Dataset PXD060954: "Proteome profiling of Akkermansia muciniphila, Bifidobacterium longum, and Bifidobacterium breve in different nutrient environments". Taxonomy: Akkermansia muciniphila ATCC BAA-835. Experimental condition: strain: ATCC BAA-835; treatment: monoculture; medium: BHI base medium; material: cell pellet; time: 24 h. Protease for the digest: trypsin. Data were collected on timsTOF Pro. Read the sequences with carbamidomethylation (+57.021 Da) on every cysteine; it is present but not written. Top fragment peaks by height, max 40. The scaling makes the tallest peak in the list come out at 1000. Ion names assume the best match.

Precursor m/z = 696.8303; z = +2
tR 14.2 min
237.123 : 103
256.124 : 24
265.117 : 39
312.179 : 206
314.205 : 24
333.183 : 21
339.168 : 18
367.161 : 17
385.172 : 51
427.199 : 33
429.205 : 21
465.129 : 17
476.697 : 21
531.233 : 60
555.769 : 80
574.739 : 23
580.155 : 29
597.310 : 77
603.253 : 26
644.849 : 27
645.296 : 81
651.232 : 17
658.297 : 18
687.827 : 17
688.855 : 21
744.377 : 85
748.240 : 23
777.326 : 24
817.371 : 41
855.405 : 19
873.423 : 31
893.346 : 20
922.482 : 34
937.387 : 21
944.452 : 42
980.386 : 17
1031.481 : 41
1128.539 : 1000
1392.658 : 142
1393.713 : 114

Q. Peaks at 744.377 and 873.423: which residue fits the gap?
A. The gap comes to 129.046. The residue that fits is glutamate (E), residue mass 129.043.

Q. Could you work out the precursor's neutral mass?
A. Computed: 1391.646 Da. Method: (m/z − 1.00728) × 2.

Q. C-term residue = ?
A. Arginine, symbol R.

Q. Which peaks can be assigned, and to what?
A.
a2: 237.123
b2: 265.117
y2: 312.179
int(PSAE): 385.172
y3: 427.199
y10-H2O^2: 555.769
y5: 597.310
parent-H2O^2: 687.827
y6: 744.377
y7-H2O: 855.405
y7: 873.423
y8: 944.452
y9: 1031.481
y10: 1128.539
parent: 1392.658

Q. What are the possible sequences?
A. TYPSAEFGLN[Deamidated]HR, probability 99%

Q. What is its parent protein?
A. Uncharacterized protein (Amuc_1412, B2UKW2), residues 265 to 276.

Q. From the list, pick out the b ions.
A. b2.